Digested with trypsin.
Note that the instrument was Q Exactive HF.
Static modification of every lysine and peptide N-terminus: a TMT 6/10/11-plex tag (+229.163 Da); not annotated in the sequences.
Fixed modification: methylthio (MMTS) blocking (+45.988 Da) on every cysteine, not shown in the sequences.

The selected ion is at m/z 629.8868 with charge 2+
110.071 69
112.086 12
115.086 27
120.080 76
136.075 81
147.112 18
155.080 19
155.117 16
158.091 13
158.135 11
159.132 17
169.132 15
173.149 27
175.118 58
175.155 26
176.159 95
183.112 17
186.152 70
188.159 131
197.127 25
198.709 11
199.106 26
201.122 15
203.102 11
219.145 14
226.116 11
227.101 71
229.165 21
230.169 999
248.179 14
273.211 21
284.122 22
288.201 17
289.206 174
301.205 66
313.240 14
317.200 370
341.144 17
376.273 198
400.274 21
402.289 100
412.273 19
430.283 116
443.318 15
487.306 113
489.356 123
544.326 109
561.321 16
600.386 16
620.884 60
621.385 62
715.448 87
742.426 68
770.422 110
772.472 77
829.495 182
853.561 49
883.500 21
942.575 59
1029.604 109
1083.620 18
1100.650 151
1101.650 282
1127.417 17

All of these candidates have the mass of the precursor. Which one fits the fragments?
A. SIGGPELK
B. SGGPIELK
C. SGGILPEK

Which one? A, SIGGPELK. In terms of matched b and y ions, the counts are 12 for A, 6 for B and 6 for C.

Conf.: almost certain
Fragment ions: 155.080 is internal GP | 199.106 is internal PE-CO | 227.101 is internal PE | 230.169 is intact tag | 284.122 is internal GPE | 289.206 is a1 | 317.200 is b1 | 341.144 is internal GGPE | 376.273 is y1 | 402.289 is a2 | 412.273 is b2-H2O | 430.283 is b2 | 487.306 is b3 | 489.356 is y2 | 544.326 is b4 | 600.386 is y3-H2O | 620.884 is precursor-H2O^2 | 621.385 is precursor-H2O^2 M+1 | 715.448 is y4 | 742.426 is a6 | 770.422 is b6 | 772.472 is y5 | 829.495 is y6 | 883.500 is b7 | 942.575 is y7